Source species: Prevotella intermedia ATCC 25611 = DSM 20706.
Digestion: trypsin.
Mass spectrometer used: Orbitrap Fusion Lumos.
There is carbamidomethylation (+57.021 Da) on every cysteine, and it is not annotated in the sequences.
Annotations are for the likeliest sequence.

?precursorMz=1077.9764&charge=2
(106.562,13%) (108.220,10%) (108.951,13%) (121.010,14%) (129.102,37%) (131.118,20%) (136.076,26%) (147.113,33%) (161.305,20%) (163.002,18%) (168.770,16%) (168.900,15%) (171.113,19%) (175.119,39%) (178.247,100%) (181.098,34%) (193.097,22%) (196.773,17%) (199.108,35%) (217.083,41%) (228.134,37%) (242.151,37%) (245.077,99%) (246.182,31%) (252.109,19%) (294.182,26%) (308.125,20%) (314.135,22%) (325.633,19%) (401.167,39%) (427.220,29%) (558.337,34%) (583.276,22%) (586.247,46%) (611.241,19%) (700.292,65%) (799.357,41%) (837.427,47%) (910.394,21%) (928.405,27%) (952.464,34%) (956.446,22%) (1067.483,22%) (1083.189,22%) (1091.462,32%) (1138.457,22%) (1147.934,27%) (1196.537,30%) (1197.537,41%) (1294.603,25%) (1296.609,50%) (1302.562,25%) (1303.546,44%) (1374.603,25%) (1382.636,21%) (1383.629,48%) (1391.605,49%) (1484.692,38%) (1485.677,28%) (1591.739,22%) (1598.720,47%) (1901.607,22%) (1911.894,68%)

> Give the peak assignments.
  586.247 y5
  700.292 y6
  799.357 y7
  928.405 y8
  1091.462 y9
  1391.605 y12
  1591.739 y14
  245.077 b2
  401.167 b4
  910.394 y8-H2O
  1302.562 y11-H2O
  1303.546 y11-NH3
  217.083 a2
  308.125 GYS internal
  136.076 imm. Y

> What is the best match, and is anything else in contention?
DEVGYSIAQTYEVNHTEEA, probability 99%

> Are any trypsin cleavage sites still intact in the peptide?
None.